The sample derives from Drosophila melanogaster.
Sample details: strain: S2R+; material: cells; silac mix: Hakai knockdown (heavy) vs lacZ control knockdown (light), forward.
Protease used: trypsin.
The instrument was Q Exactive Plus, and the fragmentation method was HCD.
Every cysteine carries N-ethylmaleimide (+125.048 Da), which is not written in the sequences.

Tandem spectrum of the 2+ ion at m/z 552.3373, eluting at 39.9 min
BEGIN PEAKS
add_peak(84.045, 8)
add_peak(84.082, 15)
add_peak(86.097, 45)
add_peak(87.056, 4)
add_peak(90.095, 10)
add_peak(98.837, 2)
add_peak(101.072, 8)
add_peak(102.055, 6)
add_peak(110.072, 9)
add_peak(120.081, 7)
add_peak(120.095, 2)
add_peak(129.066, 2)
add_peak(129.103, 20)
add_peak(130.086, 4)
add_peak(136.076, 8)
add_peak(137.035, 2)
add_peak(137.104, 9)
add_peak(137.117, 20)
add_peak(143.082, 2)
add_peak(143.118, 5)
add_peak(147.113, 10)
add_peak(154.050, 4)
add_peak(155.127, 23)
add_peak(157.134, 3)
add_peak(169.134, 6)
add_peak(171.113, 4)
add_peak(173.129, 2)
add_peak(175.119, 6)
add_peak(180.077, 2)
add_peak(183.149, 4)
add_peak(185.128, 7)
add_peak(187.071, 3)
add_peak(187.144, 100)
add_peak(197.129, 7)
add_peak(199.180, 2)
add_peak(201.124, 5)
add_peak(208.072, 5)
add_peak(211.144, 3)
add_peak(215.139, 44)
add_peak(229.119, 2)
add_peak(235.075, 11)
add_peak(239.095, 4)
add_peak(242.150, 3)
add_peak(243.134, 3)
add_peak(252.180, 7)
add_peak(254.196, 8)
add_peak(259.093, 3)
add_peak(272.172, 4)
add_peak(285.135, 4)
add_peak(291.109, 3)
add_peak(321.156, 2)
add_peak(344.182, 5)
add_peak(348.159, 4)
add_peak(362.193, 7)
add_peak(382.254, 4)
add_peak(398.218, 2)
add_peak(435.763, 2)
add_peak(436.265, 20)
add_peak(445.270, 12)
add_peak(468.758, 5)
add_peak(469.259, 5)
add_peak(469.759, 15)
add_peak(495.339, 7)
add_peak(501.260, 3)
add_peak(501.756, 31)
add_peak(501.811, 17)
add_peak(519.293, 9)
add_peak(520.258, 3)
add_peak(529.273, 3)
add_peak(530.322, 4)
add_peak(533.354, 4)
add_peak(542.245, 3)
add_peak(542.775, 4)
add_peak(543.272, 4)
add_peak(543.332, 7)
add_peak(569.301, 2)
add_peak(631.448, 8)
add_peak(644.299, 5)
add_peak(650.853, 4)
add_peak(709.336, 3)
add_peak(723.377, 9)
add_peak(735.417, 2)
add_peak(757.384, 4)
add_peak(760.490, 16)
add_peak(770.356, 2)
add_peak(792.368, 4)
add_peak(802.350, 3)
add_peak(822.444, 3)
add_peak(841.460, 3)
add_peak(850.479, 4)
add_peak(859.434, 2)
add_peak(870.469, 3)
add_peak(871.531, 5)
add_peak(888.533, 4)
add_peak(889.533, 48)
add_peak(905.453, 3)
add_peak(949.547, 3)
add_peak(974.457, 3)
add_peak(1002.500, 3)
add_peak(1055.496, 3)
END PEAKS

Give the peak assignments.
* 155.127 = y1 +K[Label:13C(6)15N(2)]
* 254.196 = y2 +V
* 382.254 = y3 +Q
* 495.339 = y4 +L
* 631.448 = y5 +K[Label:13C(6)15N(2)]
* 760.490 = y6 +E
* 889.533 = y7 +E
* 445.270 = y7++
* 501.811 = y8++ +L
* 215.139 = b2 +TL
* 344.182 = b3 +E
* 850.479 = b7
* 949.547 = b8 +V
* 137.117 = y1-H2O
* 436.265 = y7-H2O++
* 197.129 = b2-H2O
* 187.144 = a2
* 543.332 = precursor-H2O++
* 242.150 = int(LQ)
* 243.134 = int(LE)
* 259.093 = int(EE)
* 84.045 = imm E-H2O
* 86.097 = imm L/I
* 101.072 = imm Q
* 102.055 = imm E

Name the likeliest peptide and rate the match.
TLEEK[Label:13C(6)15N(2)]LQVK[Label:13C(6)15N(2)]
Match confidence: 99%